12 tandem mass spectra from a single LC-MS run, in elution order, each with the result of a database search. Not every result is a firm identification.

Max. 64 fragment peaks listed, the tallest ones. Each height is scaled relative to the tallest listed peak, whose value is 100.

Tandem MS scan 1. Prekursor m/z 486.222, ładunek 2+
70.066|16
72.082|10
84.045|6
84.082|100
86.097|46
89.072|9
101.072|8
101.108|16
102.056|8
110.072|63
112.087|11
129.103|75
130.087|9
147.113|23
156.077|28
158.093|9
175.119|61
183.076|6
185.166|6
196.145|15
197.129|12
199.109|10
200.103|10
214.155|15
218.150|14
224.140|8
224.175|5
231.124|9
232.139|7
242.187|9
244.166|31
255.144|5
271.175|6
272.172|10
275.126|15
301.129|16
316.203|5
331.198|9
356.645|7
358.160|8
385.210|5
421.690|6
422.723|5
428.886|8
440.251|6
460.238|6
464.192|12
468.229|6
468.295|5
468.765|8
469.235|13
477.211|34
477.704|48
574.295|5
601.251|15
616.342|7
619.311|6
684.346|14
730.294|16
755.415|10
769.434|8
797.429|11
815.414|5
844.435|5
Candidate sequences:
  QIEHCEGR (prob. 0.99)
Molecular formula: C38H62N14O14S | Theoretical neutral mass: 970.4291 Da | Share of listed intensity explained: 36% | Backbone bonds with an ion: 5 of 7
Peaks accounted for:
84.045: imm. E-H2O
86.097: imm. L/I
101.072: a1
102.056: imm. E
110.072: imm. H
112.087: imm. R-NH3
158.093: y1-NH3
175.119: y1
214.155: a2
224.140: b2-H2O
232.139: y2
301.129: y5(2+)
356.645: y6-H2O(2+)
464.192: y4
477.704: parent-NH3(2+)
601.251: y5
730.294: y6

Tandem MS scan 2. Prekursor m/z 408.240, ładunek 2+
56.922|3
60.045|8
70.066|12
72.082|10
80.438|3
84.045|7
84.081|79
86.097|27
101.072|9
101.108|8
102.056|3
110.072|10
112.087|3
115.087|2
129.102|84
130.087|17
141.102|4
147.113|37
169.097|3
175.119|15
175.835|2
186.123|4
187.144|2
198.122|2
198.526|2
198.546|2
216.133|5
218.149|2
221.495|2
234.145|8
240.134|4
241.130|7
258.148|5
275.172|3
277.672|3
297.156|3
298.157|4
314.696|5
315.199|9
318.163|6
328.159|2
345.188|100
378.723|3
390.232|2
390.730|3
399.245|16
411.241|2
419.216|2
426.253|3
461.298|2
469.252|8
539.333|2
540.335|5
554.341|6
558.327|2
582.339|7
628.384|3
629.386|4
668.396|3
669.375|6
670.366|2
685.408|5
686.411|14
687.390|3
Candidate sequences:
  TRPNLSK (prob. 0.60)
Peaks accounted for:
60.045: imm. S
70.066: imm. P
84.081: imm. K-NH3
86.097: imm. L/I
101.108: imm. K
112.087: imm. R-NH3
129.102: y1-H2O
130.087: y1-NH3
147.113: y1
216.133: y2-H2O
234.145: y2
241.130: b2-NH3
469.252: b4
554.341: a5
558.327: y5
582.339: b5
669.375: b6

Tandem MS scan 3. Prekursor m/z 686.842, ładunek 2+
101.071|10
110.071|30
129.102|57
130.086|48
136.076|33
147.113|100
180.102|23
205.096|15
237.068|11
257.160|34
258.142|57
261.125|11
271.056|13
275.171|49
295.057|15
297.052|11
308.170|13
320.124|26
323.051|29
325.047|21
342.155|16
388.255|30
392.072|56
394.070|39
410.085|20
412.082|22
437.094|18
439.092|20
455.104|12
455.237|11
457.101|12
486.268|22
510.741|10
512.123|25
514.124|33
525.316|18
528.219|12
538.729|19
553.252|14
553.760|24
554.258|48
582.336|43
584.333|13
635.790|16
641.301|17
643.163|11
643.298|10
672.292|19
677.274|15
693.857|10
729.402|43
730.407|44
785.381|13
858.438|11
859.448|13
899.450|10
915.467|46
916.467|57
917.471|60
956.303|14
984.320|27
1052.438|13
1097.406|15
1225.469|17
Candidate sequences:
  IM(ox)ELEDHITQK (prob. 0.90)
Molecular formula: C58H97N15O21S | Theoretical neutral mass: 1371.6704 Da | Share of listed intensity explained: 24% | Backbone bonds with an ion: 3 of 10
Peaks accounted for:
101.071: imm. Q
110.071: imm. H
129.102: y1-H2O
130.086: y1-NH3
147.113: y1
257.160: y2-H2O
258.142: y2-NH3
261.125: b2
275.171: y2

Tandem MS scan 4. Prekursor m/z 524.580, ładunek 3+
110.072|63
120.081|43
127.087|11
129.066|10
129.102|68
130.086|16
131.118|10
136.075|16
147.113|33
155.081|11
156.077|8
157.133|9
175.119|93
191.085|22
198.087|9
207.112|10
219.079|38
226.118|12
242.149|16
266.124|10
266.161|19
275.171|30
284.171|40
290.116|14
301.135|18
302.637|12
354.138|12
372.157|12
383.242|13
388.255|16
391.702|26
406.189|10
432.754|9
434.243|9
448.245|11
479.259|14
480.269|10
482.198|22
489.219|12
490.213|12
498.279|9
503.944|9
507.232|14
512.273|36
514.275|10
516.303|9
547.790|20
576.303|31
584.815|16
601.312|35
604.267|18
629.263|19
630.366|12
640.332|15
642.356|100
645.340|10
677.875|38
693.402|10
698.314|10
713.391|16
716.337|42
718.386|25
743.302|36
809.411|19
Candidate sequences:
  SEHQFNIDSMVHK (prob. 0.99)
Molecular formula: C67H102N20O22S | Theoretical neutral mass: 1570.7198 Da | Share of listed intensity explained: 35% | Backbone bonds with an ion: 10 of 12
Peaks accounted for:
110.072: imm. H
120.081: imm. F
129.102: y1-H2O
130.086: y1-NH3
147.113: y1
266.161: y2-H2O
284.171: y2
354.138: b3
372.157: b6(2+)
383.242: y3
482.198: b4
514.275: y4
601.312: y5
629.263: b5
716.337: y6
743.302: b6

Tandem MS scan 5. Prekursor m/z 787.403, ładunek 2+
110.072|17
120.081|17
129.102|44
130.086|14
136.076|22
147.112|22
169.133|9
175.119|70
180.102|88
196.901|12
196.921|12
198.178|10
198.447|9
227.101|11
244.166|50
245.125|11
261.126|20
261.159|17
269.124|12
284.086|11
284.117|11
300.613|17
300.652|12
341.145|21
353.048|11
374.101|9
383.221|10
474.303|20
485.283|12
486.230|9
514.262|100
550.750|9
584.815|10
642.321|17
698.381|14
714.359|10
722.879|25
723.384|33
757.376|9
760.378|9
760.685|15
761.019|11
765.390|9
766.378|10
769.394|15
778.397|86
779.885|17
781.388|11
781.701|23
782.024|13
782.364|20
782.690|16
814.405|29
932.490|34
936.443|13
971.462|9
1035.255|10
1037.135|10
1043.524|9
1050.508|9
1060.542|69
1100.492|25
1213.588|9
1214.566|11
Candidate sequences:
  ERLDQPMTEIVSR (prob. 0.99)
Molecular formula: C65H112N20O23S | Theoretical neutral mass: 1572.7930 Da | Share of listed intensity explained: 43% | Backbone bonds with an ion: 7 of 12
Peaks accounted for:
175.119: y1
245.125: y2-NH3
269.124: b2-NH3
341.145: DQP internal
474.303: y4
486.230: b8(2+)
514.262: b4
550.750: b9(2+)
642.321: b5
722.879: y12(2+)
723.384: y12(2+)+i
778.397: parent-H2O(2+)
932.490: y8
971.462: b8
1043.524: y9-NH3
1060.542: y9
1100.492: b9
1213.588: b10

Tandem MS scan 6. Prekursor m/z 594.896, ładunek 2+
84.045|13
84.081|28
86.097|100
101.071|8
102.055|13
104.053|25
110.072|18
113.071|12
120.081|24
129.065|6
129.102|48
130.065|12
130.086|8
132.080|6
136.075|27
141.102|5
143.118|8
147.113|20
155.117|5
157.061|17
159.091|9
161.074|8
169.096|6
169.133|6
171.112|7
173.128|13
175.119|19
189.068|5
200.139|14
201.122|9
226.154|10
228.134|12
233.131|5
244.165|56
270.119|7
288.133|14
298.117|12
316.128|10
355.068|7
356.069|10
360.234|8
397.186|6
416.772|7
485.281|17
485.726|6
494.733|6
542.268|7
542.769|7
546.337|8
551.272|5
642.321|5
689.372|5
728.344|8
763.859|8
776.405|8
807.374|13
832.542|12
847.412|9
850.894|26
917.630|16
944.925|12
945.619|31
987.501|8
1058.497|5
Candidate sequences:
  LPVRPGVLLPK (prob. 0.90)
Molecular formula: C57H101N15O12 | Theoretical neutral mass: 1187.7754 Da | Share of listed intensity explained: 40% | Backbone bonds with an ion: 4 of 10
Peaks accounted for:
84.081: imm. K-NH3
86.097: imm. L/I
129.102: y1-H2O
130.086: y1-NH3
147.113: y1
226.154: y2-H2O
244.165: y2
360.234: b7(2+)
416.772: b8(2+)
546.337: b5-NH3
832.542: b8
917.630: a9
945.619: b9

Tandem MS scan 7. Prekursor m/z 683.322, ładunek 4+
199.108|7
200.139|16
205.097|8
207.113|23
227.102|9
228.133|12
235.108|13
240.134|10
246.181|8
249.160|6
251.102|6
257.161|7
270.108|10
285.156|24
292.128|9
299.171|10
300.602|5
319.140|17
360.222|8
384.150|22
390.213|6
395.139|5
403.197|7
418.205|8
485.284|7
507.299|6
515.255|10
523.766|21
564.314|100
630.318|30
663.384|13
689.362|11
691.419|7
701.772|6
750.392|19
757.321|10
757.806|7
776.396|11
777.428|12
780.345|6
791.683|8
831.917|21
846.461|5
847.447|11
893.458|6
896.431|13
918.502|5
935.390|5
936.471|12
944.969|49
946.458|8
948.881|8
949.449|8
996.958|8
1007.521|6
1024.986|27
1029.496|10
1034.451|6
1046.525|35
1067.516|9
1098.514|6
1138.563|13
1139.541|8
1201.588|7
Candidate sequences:
  GNLYSFGCPEYGQLGHNSDGKFIAR (prob. 0.90)
Molecular formula: C121H176N34O37S | Theoretical neutral mass: 2729.2656 Da | Share of listed intensity explained: 31% | Backbone bonds with an ion: 10 of 24
Peaks accounted for:
257.161: a3
285.156: b3
292.128: SFG internal
299.171: GQL internal
395.139: SFGC internal
630.318: y17(3+)
691.419: y6
750.392: y14(2+)
831.917: y15(2+)
896.431: y16(2+)
936.471: y17-NH3(2+)
944.969: y17(2+)
1007.521: y9
1024.986: y19(2+)
1098.514: y20(2+)
1201.588: y11

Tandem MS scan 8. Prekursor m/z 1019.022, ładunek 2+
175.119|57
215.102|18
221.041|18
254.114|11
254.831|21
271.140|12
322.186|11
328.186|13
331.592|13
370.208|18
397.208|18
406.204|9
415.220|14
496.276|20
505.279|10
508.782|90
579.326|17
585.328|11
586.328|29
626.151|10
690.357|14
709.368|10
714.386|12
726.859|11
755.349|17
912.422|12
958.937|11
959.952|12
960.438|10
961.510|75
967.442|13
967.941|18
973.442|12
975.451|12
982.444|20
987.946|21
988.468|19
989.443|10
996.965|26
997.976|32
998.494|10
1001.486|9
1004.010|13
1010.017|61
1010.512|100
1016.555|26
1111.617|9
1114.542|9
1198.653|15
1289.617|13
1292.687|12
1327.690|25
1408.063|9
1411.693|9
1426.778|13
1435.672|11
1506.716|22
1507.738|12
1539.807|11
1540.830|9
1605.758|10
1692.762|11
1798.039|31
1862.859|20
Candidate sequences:
  DVLSVAFSSDNRQIVSGSR (prob. 0.99)
Molecular formula: C85H141N27O31 | Theoretical neutral mass: 2036.0287 Da | Share of listed intensity explained: 47% | Backbone bonds with an ion: 9 of 18
Peaks accounted for:
175.119: y1
215.102: b2
328.186: b3
397.208: b4-H2O
406.204: y4
415.220: b4
496.276: b5-H2O
505.279: y5
508.782: y9(2+)
585.328: b6
714.386: b7-H2O
726.859: y13(2+)
961.510: y18(2+)
1010.017: parent-H2O(2+)
1010.512: parent-NH3(2+)
1016.555: y9
1114.542: y10-NH3
1435.672: y13-NH3
1506.716: y14-NH3

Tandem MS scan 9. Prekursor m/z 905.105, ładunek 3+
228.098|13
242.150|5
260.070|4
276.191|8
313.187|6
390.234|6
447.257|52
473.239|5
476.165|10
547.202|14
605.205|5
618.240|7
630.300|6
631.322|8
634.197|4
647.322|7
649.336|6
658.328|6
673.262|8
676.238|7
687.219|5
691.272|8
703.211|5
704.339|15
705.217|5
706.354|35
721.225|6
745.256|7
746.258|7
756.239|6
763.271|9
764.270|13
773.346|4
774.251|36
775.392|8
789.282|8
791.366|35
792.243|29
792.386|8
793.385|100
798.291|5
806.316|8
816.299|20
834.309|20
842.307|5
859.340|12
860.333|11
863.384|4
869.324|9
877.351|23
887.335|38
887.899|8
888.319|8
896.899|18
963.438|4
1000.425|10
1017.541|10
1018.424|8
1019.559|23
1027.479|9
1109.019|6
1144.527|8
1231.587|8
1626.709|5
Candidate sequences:
  LAIQAYGASIVYCEPSDESRENVAK (prob. 0.90)
Molecular formula: C117H185N31O41S | Theoretical neutral mass: 2712.3065 Da | Share of listed intensity explained: 5% | Backbone bonds with an ion: 7 of 24
Peaks accounted for:
863.384: y15(2+)
963.438: y17(2+)
1027.479: y19(2+)
1109.019: y20(2+)
1144.527: y21(2+)
1231.587: y11
1626.709: y14

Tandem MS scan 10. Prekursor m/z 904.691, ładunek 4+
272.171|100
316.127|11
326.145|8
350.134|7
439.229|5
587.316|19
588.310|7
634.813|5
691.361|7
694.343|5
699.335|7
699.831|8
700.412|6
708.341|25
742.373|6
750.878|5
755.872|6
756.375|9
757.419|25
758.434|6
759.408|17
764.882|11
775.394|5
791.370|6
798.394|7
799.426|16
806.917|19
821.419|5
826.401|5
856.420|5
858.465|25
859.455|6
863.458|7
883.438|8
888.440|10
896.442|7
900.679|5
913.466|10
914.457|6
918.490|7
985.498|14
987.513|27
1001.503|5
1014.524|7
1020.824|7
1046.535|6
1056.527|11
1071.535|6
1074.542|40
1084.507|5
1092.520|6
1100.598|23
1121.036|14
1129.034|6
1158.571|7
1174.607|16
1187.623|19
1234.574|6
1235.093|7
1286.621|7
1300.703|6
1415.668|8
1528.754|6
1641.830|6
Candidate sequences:
  EWIKPIM(ox)FSGGIGSMEADHISKEAPEPGMEVVK (prob. 0.85)
Molecular formula: C160H251N39O50S3 | Theoretical neutral mass: 3614.7459 Da | Share of listed intensity explained: 23% | Backbone bonds with an ion: 9 of 32
Peaks accounted for:
316.127: b2
587.316: y5-H2O
588.310: y5-NH3
708.341: b13-NH3(2+)
742.373: y7-NH3
759.408: y7
883.438: y16(2+)
888.440: y8
985.498: y9
1056.527: y10
1092.520: y20(2+)
1121.036: y21(2+)
1234.574: y24(2+)
1415.668: b13-NH3
1641.830: y31-H2O(2+)

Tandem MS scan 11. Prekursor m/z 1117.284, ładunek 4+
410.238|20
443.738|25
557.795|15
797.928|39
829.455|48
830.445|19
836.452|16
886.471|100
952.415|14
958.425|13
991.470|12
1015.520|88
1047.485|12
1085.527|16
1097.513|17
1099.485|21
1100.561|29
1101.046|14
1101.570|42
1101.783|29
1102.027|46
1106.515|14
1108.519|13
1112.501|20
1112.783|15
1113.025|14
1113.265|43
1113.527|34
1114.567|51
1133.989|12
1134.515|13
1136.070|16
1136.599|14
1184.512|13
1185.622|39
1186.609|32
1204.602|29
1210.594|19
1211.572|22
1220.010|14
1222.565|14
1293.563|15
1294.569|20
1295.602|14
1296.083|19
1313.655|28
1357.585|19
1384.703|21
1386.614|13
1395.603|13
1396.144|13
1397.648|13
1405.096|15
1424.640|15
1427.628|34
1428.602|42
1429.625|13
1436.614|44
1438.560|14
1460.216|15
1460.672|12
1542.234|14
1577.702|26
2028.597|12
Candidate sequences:
  EMQENDASM(ox)RDVVFNYLHATAFQGTPLAQAVEGPSENVRK (prob. 0.55)
  EM(ox)QENDASMRDVVFNYLHATAFQGTPLAQAVEGPSENVRK (prob. 0.35)
Localization is not certain.
Peaks accounted for, taking the likeliest candidate:
410.238: PLAQ internal
443.738: y8(2+)
557.795: y10(2+)
797.928: y15(2+)
829.455: y7
886.471: y8
1015.520: y9
1100.561: y21(2+)
1112.783: parent-H2O(4+)
1113.025: parent-NH3(4+)
1114.567: y10
1133.989: b19(2+)
1136.070: y22(2+)
1184.512: b20(2+)
1185.622: y11
1204.602: y23(2+)
1220.010: b21(2+)
1293.563: b22(2+)
1313.655: y12
1357.585: b23(2+)
1384.703: y13
1427.628: b25-H2O(2+)
1436.614: b25(2+)

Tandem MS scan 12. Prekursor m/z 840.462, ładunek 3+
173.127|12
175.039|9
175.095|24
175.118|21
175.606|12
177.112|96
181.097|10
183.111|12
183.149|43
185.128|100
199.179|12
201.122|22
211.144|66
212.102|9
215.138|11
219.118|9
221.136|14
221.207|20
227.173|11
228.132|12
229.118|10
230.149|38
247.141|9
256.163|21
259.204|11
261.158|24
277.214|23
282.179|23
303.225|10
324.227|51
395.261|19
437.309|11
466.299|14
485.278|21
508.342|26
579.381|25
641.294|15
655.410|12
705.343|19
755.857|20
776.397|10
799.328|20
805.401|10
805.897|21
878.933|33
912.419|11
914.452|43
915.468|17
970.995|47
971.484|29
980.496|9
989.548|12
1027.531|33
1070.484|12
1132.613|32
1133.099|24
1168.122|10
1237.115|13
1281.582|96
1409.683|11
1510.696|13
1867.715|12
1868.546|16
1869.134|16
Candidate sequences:
  ALAPLLLAFVTKPNSALESCSFAR (prob. 0.99)
Molecular formula: C115H187N29O32S | Theoretical neutral mass: 2518.3618 Da | Share of listed intensity explained: 64% | Backbone bonds with an ion: 14 of 23
Peaks accounted for:
173.127: VT-CO internal
175.118: y1
183.111: VT-H2O internal
183.149: PL-CO internal
185.128: b2
199.179: LL-CO internal
201.122: VT internal
211.144: PL internal
212.102: PN internal
227.173: LL internal
230.149: TK internal
247.141: FV internal
256.163: b3
282.179: LAP internal
324.227: PLL internal
395.261: LAPL internal
437.309: PLLL internal
466.299: b5
579.381: b6
641.294: y12(2+)
655.410: PLLLAF internal
705.343: y13(2+)
755.857: y14(2+)
799.328: y7
805.401: y15(2+)
878.933: y16(2+)
912.419: y8
914.452: y17(2+)
970.995: y18(2+)
1027.531: y19(2+)
1070.484: y10
1132.613: y21(2+)
1168.122: y22(2+)
1281.582: y12
1409.683: y13

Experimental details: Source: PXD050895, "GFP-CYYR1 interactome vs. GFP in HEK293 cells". organism=Homo sapiens. The study asks which proteins interact with the previously uncharacterised protein CYYR1. HEK293 cells were transfected with GFP-CYYR1 or GFP alone, and lysates were purified on GFP-Trap resin and compared by label-free quantitative proteomics, with five biological replicates per condition. Conditions of this sample: strain: HEK293; material: cell lysate; extract: GFP-Trap affinity pull-down. The protease used was trypsin. Spectra were acquired by HCD fragmentation; the instrument was Q Exactive HF-X.